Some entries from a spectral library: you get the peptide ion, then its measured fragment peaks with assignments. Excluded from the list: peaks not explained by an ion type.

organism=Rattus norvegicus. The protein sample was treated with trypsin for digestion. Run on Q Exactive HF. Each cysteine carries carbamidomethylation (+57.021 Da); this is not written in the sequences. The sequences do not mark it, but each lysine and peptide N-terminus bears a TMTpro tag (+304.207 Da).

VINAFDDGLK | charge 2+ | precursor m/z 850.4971
(120.081 : 11.7) [immonium F]
(305.215 : 37.7) [tag ion]
(376.288 : 39.8) [a(1)]
(404.283 : 100.0) [b(1)]
(451.320 : 71.9) [y(1)]
(489.372 : 4.8) [a(2)]
(517.367 : 44.9) [b(2)]
(564.404 : 11.7) [y(2)]
(603.416 : 5.8) [a(3)]
(621.426 : 89.6) [y(3)]
(631.411 : 41.5) [b(3)]
(674.456 : 7.6) [a(4)]
(702.448 : 38.3) [b(4)]
(736.453 : 46.0) [y(4)]
(833.469 : 4.6) [y(5)-H2O]
(834.461 : 5.8) [y(5)-NH3]
(964.543 : 9.6) [b(6)]
(1062.547 : 7.4) [b(7)-NH3]
(1166.609 : 7.2) [y(8)-NH3]
How sure: secure, 99%

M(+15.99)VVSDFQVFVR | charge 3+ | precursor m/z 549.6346
(120.081 : 69.6) [immonium F]
(158.092 : 4.3) [y(1)-NH3]
(175.119 : 29.9) [y(1)]
(187.108 : 2.7) [int. VS]
(203.066 : 2.9) [int. SD]
(219.149 : 7.0) [int. VF-CO]
(247.144 : 5.7) [int. VF]
(257.161 : 6.2) [y(2)-NH3]
(274.187 : 5.5) [y(2)]
(276.134 : 9.5) [int. FQ]
(305.214 : 17.2) [tag ion]
(350.135 : 3.1) [int. SDF]
(375.203 : 4.1) [int. FQV]
(404.229 : 6.0) [y(3)-NH3]
(421.256 : 22.4) [y(3)]
(452.250 : 97.0) [b(1)]
(478.193 : 5.1) [int. SDFQ]
(487.320 : 15.6) [b(2)-CH4SO]
(520.324 : 35.0) [y(4)]
(523.323 : 26.1) [a(2)]
(551.318 : 81.7) [b(2)]
(586.389 : 6.2) [b(3)-CH4SO]
(622.392 : 9.1) [a(3)]
(631.356 : 12.0) [y(5)-NH3]
(648.383 : 31.0) [y(5)]
(650.387 : 15.8) [b(3)]
(673.420 : 3.0) [b(4)-CH4SO]
(737.418 : 6.2) [b(4)]
(778.424 : 2.9) [y(6)-NH3]
(788.447 : 12.8) [b(5)-CH4SO]
(795.451 : 47.7) [y(6)]
(852.445 : 22.4) [b(5)]
(910.478 : 21.2) [y(7)]
(979.500 : 4.5) [y(8)-H2O]
(980.488 : 5.2) [y(8)-NH3]
(997.510 : 100.0) [y(8)]
(1096.579 : 5.4) [y(9)]
How sure: secure, 99%